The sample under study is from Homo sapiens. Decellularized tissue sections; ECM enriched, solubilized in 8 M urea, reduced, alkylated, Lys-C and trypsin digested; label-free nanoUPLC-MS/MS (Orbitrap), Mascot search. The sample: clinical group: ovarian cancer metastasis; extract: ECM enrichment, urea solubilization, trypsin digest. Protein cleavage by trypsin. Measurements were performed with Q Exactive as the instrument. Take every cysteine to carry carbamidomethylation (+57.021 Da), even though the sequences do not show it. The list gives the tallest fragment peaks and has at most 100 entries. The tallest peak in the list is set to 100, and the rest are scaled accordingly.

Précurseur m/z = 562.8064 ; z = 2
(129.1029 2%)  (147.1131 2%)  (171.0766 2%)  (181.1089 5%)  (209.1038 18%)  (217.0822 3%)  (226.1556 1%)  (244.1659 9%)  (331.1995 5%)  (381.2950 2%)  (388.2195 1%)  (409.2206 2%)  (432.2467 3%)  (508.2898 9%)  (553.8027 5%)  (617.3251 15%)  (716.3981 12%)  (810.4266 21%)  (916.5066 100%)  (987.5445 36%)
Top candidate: HASLVGQTSPK
Posterior probability: 0.99
Elemental formula: C48H81N15O16
Calculated monoisotopic mass: 1123.5986 Da
Mass error: -0.3 ppm
Cleavage: one end was not made by the enzyme
Order not shown by the fragments: S3-L4, G6-Q7
Peak labels:
| m/z | ion |
|---|---|
| 129.10 | y1-H2O |
| 147.11 | y1 |
| 181.11 | a2 |
| 209.10 | b2 |
| 226.16 | y2-H2O |
| 244.17 | y2 |
| 331.20 | y3 |
| 409.22 | b4 |
| 432.25 | y4 |
| 508.29 | b5 |
| 553.80 | p-H2O²⁺ |
| 617.33 | y6 |
| 716.40 | y7 |
| 916.51 | y9 |
| 987.54 | y10 |